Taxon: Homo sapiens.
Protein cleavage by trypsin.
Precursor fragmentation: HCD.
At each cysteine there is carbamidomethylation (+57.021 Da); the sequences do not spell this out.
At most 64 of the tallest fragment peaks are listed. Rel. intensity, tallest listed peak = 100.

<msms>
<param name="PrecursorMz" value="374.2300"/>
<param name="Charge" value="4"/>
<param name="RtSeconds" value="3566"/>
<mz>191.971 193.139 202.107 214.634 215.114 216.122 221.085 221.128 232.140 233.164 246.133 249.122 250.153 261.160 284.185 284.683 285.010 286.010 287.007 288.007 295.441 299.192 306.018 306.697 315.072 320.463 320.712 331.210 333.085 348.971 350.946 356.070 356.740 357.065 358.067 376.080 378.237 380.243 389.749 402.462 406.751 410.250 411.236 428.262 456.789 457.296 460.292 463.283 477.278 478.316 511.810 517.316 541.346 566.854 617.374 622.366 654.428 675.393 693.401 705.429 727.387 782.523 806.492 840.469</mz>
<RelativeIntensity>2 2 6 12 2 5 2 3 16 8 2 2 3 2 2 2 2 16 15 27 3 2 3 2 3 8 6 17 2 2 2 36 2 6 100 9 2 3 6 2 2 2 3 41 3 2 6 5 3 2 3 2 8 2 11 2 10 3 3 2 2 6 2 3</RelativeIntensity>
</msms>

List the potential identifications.
IFTVNHKLLPVGR, secure

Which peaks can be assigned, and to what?
214.634 y4^2, 215.114 y2-NH3, 232.140 y2, 233.164 a2, 261.160 b2, 331.210 y3, 378.237 y10^3, 410.250 y4-H2O, 411.236 y4-NH3, 428.262 y4, 460.292 y8^2, 477.278 b8^2, 517.316 y9^2, 541.346 y5, 566.854 y10^2, 617.374 y11^2, 654.428 y6, 782.523 y7, 840.469 b7

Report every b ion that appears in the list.
b2, b7 and b8.

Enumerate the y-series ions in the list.
y2, y3, y4, y5, y6, y7, y8, y9, y10 and y11.

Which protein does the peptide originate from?
Complement C3 (C3, P01024), residues 149 to 161.